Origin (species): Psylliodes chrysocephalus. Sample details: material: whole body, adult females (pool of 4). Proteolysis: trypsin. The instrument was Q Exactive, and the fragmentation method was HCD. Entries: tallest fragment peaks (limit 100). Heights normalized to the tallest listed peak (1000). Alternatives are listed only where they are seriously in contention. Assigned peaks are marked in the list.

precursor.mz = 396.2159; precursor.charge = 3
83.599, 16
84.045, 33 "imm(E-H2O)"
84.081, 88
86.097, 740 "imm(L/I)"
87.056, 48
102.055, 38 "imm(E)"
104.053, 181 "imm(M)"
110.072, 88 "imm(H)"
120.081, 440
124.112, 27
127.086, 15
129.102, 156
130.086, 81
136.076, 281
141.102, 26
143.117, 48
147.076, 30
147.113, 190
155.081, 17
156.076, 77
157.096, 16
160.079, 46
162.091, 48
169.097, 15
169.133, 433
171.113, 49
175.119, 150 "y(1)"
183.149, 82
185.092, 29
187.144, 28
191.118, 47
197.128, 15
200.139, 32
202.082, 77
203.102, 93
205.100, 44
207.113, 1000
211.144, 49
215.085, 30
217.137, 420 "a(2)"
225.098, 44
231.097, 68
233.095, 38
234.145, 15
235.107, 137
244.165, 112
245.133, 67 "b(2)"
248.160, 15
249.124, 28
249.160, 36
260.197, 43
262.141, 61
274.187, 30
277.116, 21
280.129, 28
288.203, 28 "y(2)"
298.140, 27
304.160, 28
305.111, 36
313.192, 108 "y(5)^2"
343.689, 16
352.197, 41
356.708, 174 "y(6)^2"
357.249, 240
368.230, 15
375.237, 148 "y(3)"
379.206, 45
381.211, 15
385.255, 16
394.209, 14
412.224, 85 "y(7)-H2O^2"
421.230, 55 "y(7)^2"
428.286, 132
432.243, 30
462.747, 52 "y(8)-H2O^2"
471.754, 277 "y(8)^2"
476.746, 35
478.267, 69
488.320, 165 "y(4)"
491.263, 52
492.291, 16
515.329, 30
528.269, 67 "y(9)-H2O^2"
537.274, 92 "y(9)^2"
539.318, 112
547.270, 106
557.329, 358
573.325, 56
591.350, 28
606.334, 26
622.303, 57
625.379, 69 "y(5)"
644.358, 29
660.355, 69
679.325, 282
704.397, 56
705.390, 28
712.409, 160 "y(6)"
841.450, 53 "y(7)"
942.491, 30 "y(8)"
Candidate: LMTESHISLR (0.90)
Calculated mass: 1185.6176 Da
Intensity explained: 34%